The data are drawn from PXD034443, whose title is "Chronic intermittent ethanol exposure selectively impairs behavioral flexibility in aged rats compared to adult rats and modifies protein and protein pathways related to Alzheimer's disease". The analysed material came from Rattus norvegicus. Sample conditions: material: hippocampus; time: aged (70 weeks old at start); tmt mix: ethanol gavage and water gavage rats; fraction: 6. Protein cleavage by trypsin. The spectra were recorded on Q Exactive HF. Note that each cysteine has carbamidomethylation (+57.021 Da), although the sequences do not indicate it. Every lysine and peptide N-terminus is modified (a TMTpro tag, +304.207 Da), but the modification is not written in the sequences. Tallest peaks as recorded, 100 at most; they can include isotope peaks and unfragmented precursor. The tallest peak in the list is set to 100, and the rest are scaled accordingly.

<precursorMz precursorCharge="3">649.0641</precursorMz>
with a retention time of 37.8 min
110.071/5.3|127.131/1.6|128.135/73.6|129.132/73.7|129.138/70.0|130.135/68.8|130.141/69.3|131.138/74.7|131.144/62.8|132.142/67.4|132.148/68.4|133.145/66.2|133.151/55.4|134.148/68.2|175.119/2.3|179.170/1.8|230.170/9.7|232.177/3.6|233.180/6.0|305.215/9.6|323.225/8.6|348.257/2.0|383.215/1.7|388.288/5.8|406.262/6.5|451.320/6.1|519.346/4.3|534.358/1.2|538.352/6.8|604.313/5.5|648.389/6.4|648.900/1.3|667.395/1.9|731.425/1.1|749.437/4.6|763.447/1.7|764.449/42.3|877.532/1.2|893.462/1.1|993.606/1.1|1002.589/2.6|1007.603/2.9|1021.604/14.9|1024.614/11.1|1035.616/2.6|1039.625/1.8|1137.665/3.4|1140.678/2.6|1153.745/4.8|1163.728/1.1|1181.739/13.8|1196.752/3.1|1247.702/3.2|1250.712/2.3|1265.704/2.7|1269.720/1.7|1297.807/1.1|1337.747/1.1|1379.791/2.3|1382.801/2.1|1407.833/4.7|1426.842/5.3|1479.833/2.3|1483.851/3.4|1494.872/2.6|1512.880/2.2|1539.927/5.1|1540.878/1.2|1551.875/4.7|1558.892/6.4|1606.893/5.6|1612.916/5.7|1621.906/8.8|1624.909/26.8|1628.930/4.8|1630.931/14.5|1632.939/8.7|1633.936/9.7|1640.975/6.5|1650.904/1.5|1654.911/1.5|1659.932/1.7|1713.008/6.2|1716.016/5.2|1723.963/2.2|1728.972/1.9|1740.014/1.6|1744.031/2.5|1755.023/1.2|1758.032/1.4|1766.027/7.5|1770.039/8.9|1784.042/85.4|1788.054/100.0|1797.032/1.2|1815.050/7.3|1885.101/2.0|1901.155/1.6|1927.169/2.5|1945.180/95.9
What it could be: {"TIETKPESK": "confident"}
Modified residues: only the fixed ones
Calculated monoisotopic mass: 1944.1713 Da
Precursor mass error: -0.4 ppm
Matched intensity: 69%
Backbone bonds with an ion: 8 of 8
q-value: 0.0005
Order taken from the database: none
Assigned peaks:
127.131,tag reporter
128.135,tag reporter
129.132,tag reporter
129.138,tag reporter
130.135,tag reporter
130.141,tag reporter
131.138,tag reporter
131.144,tag reporter
132.142,tag reporter
132.148,tag reporter
133.145,tag reporter
133.151,tag reporter
134.148,tag reporter
305.215,cleaved tag
406.262,b1
451.320,y1
519.346,b2
538.352,y2
667.395,y3
731.425,b4-H2O
749.437,b4
764.449,y4
1153.745,a5
1163.728,b5-H2O
1181.739,b5
1196.752,y5
1297.807,y6
1407.833,b7
1426.842,y7
1494.872,b8
1539.927,y8
1945.180,parent